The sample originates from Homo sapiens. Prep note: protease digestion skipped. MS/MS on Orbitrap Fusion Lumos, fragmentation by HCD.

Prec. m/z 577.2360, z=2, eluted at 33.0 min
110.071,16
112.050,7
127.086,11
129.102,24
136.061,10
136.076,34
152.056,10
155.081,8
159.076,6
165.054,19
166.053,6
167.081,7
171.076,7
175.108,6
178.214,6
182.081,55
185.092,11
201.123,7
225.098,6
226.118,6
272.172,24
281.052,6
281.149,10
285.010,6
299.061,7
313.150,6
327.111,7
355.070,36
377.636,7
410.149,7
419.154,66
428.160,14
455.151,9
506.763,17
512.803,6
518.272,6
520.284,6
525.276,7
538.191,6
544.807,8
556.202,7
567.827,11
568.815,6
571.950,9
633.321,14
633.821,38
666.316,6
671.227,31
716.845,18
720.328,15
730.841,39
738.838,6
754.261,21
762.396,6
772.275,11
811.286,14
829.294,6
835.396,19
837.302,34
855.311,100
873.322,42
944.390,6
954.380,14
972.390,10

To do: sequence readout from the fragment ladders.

The precursor sits at m/z 577.2360 with charge 2+, so the neutral mass is 1152.457 Da.

b ions, from the N-terminus, starting at a proton (1.007):
b2 225.098: +224.091 = a mass that would fit H + S
b4 455.151: +230.053 = a gap consistent with D + D
b5 556.202: +101.051 = T
b6 671.227: +115.025 = D
b7 772.275: +101.048 = T
b8 873.322: +101.047 = T
b9 972.390: +99.068 = V
From the final b ion to the whole peptide (MH+ minus water): 163.06 = Y

These singly charged ions give only part of the sequence: [224.091][230.053]TDTTVY.

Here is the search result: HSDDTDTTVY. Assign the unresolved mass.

The gap of 224.091 is HS, calculated 224.091.
The gap of 230.053 is DD, calculated 230.054.
Whole peptide: calculated 1152.457 Da, measured 1152.457.

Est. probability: 99%
Peak assignments: 182.081: y1 | 281.149: y2 | 225.098: b2 | 455.151: b4 | 556.202: b5 | 671.227: b6 | 772.275: b7 | 873.322: b8 | 972.390: b9 | 538.191: b5-H2O | 327.111: b6-H2O(2+) | 754.261: b7-H2O | 377.636: b7-H2O(2+) | 855.311: b8-H2O | 428.160: b8-H2O(2+) | 954.380: b9-H2O | 944.390: a9 | 110.071: Imm-H | 136.076: Imm-Y